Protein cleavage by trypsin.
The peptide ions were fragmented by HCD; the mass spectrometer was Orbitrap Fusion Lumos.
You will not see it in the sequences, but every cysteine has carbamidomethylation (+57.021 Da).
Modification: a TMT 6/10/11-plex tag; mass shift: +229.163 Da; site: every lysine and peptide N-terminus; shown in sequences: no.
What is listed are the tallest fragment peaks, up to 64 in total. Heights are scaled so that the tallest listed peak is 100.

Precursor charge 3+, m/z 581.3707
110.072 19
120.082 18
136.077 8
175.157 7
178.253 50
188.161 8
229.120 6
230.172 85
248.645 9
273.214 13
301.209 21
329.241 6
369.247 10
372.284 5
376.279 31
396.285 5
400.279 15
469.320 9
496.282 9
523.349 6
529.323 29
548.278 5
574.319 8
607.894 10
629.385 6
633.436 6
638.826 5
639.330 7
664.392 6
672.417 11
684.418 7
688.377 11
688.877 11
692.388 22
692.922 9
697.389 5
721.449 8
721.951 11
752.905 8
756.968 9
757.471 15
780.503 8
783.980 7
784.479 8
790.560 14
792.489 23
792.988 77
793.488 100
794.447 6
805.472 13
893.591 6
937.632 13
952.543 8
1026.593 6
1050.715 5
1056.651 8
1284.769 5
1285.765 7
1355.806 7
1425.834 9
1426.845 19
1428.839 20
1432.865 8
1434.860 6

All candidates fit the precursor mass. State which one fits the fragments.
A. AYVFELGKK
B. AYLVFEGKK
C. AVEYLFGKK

Candidate C, AVEYLFGKK.

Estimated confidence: 0.99
What each peak is: y1 at 376.279 | y3 at 790.560 | y4 at 937.632 | y4++ at 469.320 | y5 at 1050.715 | y8++ at 721.449 | b1 at 301.209 | b2 at 400.279 | b3 at 529.323 | b4 at 692.388 | b5 at 805.472 | b6 at 952.543 | a1 at 273.214 | a2 at 372.284 | a4 at 664.392 | F immonium at 120.082 | Y immonium at 136.077 | whole tag at 230.172 | y8++ iso1 at 721.951